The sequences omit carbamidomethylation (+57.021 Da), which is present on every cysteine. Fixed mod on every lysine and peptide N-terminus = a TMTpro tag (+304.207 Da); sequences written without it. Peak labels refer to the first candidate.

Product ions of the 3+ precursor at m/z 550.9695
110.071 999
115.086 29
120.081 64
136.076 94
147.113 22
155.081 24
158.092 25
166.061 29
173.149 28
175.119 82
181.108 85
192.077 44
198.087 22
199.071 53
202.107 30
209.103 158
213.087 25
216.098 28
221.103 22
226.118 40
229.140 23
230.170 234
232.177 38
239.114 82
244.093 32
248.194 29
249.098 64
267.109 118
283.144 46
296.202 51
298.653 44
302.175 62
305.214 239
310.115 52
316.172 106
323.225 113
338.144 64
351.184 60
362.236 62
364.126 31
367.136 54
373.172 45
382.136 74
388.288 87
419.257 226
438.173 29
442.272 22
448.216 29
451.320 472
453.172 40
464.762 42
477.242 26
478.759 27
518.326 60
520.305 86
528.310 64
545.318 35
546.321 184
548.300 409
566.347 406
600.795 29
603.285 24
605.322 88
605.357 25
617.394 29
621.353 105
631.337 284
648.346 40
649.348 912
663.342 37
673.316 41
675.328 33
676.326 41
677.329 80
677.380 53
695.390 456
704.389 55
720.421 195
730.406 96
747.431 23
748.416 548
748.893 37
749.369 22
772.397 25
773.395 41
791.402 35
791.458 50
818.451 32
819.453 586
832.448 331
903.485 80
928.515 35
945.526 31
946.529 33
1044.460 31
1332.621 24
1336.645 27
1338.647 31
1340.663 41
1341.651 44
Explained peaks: y1 451.320, y2 566.347, y3 695.390, y4 832.448, y5 903.485, b1 419.257, b2 548.300, b3 649.348, b4 748.416, b5 819.453, b6²⁺ 478.759, b8²⁺ 600.795, y3-H2O 677.380, b3-H2O 631.337, b4-H2O 730.406, a2 520.305, a3 621.353, a4 720.421, a5 791.458, internal-AH-CO 181.108, internal-AH 209.103, internal-HE-CO 239.114, internal-HE-H2O 249.098, internal-HE 267.109, internal-AHE 338.144, internal-HED-H2O 364.126, internal-HED 382.136, internal-AHED 453.172, Imm-H 110.071, intact tag 305.214
Candidate peptides:
1) NETVAHEDK	confident
Modified residues: only the fixed ones; Chemical formula: C58[13C]14H117N15[15N]4O24; Monoisotopic mass: 1649.8870 Da; Precursor error: -0.2 ppm; Intensity explained: 69%; Cleavages seen: 8 of 8; Protein's organism: Mus musculus; Neutral mass: 1649.887 Da; Residues whose order the peaks leave open: none

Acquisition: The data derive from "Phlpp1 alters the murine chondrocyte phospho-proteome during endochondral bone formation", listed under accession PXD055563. The sample is from Mus musculus. Recorded for this sample: material: chondrocytes; extract: total protein (unenriched); fraction: 03. Cleaved with trypsin. Measured on Orbitrap Fusion Lumos.